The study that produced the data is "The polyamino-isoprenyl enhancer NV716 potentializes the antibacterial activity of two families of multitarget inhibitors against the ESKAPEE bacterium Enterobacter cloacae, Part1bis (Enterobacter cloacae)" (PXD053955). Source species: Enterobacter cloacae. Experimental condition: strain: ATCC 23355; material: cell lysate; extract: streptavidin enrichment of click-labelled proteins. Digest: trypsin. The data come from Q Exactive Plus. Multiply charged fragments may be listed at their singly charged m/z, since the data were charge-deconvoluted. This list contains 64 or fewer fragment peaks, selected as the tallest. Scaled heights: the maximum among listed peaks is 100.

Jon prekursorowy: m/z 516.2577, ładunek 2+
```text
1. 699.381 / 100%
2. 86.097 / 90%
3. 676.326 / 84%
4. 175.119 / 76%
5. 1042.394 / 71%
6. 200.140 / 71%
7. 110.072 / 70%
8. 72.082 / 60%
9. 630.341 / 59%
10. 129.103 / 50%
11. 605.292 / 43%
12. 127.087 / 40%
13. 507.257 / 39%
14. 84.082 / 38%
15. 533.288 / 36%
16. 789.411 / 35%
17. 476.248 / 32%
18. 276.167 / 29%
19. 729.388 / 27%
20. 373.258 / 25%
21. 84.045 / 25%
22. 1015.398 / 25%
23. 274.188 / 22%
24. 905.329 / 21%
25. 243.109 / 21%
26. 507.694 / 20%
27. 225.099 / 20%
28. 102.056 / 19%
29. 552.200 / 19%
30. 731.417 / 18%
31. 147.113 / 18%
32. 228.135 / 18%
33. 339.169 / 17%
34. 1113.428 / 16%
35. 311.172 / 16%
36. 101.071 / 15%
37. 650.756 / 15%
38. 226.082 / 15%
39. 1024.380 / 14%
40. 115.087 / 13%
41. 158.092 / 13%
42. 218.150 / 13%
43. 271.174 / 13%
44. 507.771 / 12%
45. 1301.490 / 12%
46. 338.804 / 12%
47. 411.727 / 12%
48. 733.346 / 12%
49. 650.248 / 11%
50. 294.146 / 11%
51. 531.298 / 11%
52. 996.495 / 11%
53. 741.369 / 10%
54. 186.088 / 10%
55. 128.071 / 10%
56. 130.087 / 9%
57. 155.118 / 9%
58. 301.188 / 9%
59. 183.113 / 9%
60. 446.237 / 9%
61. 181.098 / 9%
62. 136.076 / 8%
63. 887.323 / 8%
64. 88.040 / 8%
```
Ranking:
1. QNIAEAETR	0.99
Elemental formula: C41H70N14O17; Theoretical neutral mass: 1030.5043 Da; Precursor mass error: -3.4 ppm; Matched intensity: 34%; Bond coverage: 6 of 8; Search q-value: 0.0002; Precursor neutral mass: 1030.501 Da
Peak labels: 175.119 y1; 276.167 y2; 476.248 y4; 605.292 y5; 676.326 y6; 789.411 y7; 243.109 b2; 158.092 y1-NH3; 294.146 y5-H2O 2+; 225.099 b2-H2O; 226.082 b2-NH3; 339.169 b3-NH3; 101.071 a1; 507.257 precursor-H2O 2+; 84.045 imm E-H2O; 86.097 imm L/I; 102.056 imm E